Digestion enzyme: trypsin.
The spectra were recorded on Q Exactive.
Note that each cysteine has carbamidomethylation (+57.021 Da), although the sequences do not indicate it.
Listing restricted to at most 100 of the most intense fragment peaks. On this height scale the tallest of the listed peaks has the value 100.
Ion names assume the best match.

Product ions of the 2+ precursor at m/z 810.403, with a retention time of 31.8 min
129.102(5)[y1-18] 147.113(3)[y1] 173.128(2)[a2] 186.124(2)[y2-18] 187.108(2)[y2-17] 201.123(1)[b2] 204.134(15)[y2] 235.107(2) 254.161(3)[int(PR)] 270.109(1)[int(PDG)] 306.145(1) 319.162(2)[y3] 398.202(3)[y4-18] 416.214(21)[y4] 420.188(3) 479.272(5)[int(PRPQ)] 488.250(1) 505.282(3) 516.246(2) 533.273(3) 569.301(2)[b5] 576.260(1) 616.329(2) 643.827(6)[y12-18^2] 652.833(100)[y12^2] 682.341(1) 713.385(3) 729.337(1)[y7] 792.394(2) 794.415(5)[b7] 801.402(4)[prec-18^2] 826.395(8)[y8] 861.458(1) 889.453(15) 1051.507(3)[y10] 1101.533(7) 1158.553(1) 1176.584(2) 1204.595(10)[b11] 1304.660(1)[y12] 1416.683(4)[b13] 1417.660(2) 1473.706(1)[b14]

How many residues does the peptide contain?
It contains 15 residues.

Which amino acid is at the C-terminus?
That is lysine (K).

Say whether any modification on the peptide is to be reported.
None.

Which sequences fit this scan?
SLDPRPQPPSEPDGK [confident, 99%]